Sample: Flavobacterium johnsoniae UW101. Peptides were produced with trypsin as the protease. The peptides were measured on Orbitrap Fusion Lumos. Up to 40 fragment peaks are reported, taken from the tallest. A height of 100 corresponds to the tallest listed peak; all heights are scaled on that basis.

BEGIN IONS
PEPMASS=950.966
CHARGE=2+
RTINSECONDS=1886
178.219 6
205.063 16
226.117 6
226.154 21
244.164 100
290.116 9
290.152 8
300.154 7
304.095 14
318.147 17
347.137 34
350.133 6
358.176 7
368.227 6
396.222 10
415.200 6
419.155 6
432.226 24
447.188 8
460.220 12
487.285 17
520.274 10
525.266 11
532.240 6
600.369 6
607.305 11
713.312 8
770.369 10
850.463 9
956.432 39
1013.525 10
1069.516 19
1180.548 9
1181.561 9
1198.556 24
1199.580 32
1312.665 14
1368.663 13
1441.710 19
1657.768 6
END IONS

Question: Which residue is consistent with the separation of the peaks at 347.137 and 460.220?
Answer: Measured gap 113.083 versus residue mass 113.084: a match to leucine or isoleucine (L/I).

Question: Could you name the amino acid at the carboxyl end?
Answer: K, lysine.

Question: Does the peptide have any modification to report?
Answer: Yes, it carries oxidation on M3.

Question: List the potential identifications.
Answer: {"AAM(ox)GIELGEYSYIKDPK": "99%"}

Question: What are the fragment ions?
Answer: 205.063 (int(M(ox)G)); 226.117 (b_3-CH4SO+); 226.154 (y_2-H2O+); 244.164 (y_2+); 290.116 (b_3+); 300.154 (int(GIE)); 318.147 (int(M(ox)GI)); 347.137 (b_4+); 350.133 (int(GEY)); 396.222 (b_5-CH4SO+); 432.226 (a_5+); 447.188 (int(M(ox)GIE)); 460.220 (b_5+); 487.285 (y_4+); 520.274 (int(YIKD)); 525.266 (b_6-CH4SO+); 600.369 (y_5+); 850.463 (y_7+); 1013.525 (y_8+); 1199.580 (y_10+); 1312.665 (y_11+); 1441.710 (y_12+); 1657.768 (b_15+)